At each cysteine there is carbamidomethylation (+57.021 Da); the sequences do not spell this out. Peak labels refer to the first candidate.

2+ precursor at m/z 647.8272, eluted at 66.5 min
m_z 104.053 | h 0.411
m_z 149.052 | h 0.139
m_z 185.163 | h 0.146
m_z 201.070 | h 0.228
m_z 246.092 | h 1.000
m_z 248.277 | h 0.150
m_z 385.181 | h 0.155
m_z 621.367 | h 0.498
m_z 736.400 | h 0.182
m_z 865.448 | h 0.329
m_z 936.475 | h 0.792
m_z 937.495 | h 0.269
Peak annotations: 621.367 y5; 736.400 y6; 865.448 y7; 936.475 y8; 246.092 b2; 104.053 immonium M
Candidates, best first:
#1 MNIAEDALVYR 99%
Mods: none
Elemental formula: C56H91N15O18S
Theoretical neutral mass: 1293.6387 Da
Precursor error: +0.9 ppm
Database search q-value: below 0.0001
Precursor neutral mass: 1293.640 Da
Order not fixed by the main ion series: M1-N2, A7-R11

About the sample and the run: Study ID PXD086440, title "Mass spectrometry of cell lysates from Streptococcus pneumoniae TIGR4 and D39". Species listed for the study: Streptococcus pneumoniae TIGR4 and Streptococcus pneumoniae D39. Experimental condition: strain: D39; genotype: wild type; material: cell lysate; extract: size-exclusion fractions 4-5, >10 kDa, SDS-PAGE band. Enzyme: trypsin. Source instrument: Q Exactive HF.